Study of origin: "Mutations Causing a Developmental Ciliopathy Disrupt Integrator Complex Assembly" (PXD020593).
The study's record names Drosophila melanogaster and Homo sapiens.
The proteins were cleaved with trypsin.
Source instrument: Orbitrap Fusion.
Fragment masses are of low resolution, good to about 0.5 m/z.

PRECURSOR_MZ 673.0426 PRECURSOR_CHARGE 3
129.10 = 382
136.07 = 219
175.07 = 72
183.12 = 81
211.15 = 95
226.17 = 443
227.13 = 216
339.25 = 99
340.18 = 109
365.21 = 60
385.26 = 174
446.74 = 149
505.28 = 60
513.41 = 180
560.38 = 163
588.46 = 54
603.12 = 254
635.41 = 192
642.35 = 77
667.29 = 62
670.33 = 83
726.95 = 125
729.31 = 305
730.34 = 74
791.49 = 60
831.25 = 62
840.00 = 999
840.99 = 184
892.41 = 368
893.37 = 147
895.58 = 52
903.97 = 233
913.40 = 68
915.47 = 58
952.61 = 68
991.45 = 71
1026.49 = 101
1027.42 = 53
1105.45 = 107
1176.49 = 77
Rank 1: IPKPEIYANVYSEKPIR
Posterior probability: 0.99
Mods: none
Calculated monoisotopic mass: 2016.1044 Da
Error: +0.8 ppm
Taxon: Drosophila melanogaster
Measured neutral mass: 2016.106 Da
Stretches of unproven order: P15-I16
Explained peaks: 136.07: imm(Y), 175.07: y1, 183.12: a2, 211.15: b2, 339.25: b3, 340.18: b6++, 365.21: y6++, 385.26: y3, 446.74: y7++, 513.41: y4, 560.38: y14+++, 603.12: y15+++, 635.41: y16+++, 642.35: y5, 667.29: precursor-H2O+++, 670.33: y11++, 726.95: y12++, 729.31: y6, 730.34: y6 iso1, 791.49: y13++, 840.00: y14++, 892.41: y7, 893.37: y7 iso1, 903.97: y15++, 952.61: y16++, 991.45: y8, 1026.49: b9, 1027.42: b9 iso1, 1105.45: y9, 1176.49: y10